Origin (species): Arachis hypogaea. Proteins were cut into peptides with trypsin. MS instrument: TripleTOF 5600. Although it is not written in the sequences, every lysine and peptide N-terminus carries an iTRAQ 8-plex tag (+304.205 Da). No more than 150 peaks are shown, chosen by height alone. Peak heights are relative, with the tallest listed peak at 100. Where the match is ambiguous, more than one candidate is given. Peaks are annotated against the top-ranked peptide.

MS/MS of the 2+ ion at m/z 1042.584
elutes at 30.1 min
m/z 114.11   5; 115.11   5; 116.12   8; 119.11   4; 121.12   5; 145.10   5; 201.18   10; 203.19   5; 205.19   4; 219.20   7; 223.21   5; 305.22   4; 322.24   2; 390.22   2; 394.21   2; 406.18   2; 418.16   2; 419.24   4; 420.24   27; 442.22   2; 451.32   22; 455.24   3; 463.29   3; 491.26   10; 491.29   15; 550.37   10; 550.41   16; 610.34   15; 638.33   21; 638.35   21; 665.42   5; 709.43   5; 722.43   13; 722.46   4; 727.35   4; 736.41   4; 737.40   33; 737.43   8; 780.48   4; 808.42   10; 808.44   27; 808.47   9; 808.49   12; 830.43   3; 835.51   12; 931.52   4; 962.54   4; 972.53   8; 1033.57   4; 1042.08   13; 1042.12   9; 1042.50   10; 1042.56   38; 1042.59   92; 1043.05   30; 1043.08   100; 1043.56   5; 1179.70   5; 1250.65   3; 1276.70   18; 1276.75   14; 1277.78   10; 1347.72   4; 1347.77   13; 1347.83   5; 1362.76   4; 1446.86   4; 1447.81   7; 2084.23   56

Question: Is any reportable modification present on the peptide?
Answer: The answer is no.

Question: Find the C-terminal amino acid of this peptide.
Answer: The residue is lysine (K).

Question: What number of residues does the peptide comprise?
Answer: Its length is 15 residues.

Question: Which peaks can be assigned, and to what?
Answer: {"451.32": "y1+", "665.42": "y3+", "722.43": "y4+", "835.51": "y5+", "1179.70": "y9+", "1276.75": "y10+", "1347.77": "y11+", "1446.86": "y12+", "420.24": "b1+", "491.29": "b2+", "638.35": "b3+", "737.40": "b4+", "808.44": "b5+", "1362.76": "b11+", "463.29": "a2+", "610.34": "a3+", "1033.57": "prec-H2O++", "114.11": "reporter", "115.11": "reporter", "116.12": "reporter", "119.11": "reporter"}

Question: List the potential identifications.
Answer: DAFVAPSASVIGDVK (confidence 99%)